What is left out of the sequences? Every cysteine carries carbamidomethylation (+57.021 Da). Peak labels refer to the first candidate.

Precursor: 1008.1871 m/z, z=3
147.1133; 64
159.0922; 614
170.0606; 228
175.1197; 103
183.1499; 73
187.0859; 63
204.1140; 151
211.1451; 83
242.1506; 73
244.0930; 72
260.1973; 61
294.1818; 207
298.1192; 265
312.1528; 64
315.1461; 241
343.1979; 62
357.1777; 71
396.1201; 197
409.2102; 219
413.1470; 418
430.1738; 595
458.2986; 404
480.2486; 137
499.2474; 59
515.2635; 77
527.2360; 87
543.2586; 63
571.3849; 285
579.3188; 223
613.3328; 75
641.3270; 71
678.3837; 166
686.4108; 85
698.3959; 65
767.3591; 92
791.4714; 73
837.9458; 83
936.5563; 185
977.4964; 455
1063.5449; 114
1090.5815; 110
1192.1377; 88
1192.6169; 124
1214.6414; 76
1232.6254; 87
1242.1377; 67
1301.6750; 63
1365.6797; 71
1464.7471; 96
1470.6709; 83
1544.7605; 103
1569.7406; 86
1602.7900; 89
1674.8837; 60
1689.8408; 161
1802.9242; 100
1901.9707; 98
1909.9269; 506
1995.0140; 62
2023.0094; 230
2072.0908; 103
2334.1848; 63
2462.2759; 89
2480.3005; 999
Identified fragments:
m/z 147.11: y1 +K
m/z 260.20: y2 +L
m/z 458.30: y4 +PT
m/z 571.38: y5 +L
m/z 686.41: y6 +D
m/z 936.56: y8 +HL
m/z 1214.64: y10 +YD
m/z 1689.84: y14
m/z 1802.92: y15 +I
m/z 2072.09: y18 +AVV
m/z 1192.14: y21^2+ +PVD
m/z 2480.30: y22 +P
m/z 315.15: b2 +WQ
m/z 430.17: b3 +D
m/z 543.26: b4 +L
m/z 2462.28: y22-H2O
m/z 298.12: b2-NH3
m/z 413.15: b3-NH3
m/z 515.26: a4
m/z 183.15: int LP-CO
m/z 211.15: int LP
m/z 244.09: int QD
m/z 294.18: int PPV
m/z 357.18: int QDL
m/z 409.21: int PPVD
m/z 480.25: int PPVDA
m/z 579.32: int PPVDAV
m/z 159.09: Imm-W
Sequences that fit:
1. WQDLPPVDAVVISHNHYDHLDLPTLK (prob. 0.99)
Calculated mass: 3021.5349 Da
Backbone bonds with an ion: 14 of 25
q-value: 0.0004
Protein match: Metal-dependent hydrolase (SRIMR7_06975, A0ABY3YVN9)
Position in protein: 138-163
Protein's organism: Streptomyces rimosus

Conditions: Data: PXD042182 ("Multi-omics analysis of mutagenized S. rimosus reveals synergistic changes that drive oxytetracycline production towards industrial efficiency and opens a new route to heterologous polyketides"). organism=Streptomyces rimosus subsp. rimosus. Conditions of this sample: material: cells. Proteins were digested with trypsin. The experiment used Q Exactive HF as its mass spectrometer. Fragment peaks have been charge-reduced to 1+ wherever their charge could be determined.